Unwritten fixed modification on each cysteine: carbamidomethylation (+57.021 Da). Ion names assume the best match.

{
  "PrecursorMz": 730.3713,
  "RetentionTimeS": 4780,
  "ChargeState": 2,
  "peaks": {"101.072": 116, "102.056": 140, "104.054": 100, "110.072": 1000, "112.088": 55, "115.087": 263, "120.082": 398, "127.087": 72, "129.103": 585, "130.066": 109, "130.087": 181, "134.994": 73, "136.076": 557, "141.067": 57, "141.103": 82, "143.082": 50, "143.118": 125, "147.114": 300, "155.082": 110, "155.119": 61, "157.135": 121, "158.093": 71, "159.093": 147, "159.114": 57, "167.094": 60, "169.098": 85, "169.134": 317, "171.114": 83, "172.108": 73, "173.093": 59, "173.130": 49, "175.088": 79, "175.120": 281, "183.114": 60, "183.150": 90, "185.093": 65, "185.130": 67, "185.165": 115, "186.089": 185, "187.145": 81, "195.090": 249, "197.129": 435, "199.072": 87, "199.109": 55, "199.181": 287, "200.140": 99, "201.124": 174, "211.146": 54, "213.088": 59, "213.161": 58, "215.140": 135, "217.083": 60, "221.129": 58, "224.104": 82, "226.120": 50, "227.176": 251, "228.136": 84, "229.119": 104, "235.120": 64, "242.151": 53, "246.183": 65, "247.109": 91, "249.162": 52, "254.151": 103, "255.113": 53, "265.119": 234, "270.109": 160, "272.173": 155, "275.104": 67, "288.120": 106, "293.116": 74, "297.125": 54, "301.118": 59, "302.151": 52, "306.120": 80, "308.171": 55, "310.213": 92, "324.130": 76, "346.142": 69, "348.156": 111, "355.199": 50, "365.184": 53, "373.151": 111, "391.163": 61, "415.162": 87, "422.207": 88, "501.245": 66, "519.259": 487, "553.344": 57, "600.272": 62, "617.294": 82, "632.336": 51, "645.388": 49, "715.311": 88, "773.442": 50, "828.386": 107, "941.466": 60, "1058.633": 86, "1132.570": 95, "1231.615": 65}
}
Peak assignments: 147.114 y1+ +K | 365.184 y2+ +W[Dioxidation] | 422.207 y3+ +G | 519.259 y4+ +P | 632.336 y5+ +L | 195.090 b2+ +HG | 324.130 b3+ +E | 600.272 b5+ +YL | 715.311 b6+ +D | 828.386 b7+ +L | 941.466 b8+ +L | 129.103 y1-H2O+ | 130.087 y1-NH3+ | 348.156 y2-NH3+ | 501.245 y4-H2O+ | 306.120 b3-H2O+ | 167.094 a2+ | 373.151 PGW[Dioxidation] internal | 102.056 immonium E | 110.072 immonium H | 136.076 immonium Y | 159.093 immonium W
Putative IDs:
#1 HGEYLDLLPGW[Dioxidation]K [90%]
Mods: dioxidation on W11
Chemical formula: C68H98N16O20
Error: +9.4 ppm
Share of listed intensity explained: 37%
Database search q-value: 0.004
Protein match: Hydroxylamine oxidoreductase (hao, Q1PX48)
Protein positions: 495-506
Taxon: Kuenenia stuttgartiensis

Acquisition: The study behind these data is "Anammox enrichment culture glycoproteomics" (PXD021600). The study covers Candidatus Kuenenia stuttgartensis and Candidatus Brocadia sapporoensis. Recorded for this sample: material: enrichment culture biomass. Proteolysis was carried out with trypsin. The spectra come from Q Exactive, and fragmentation was by HCD.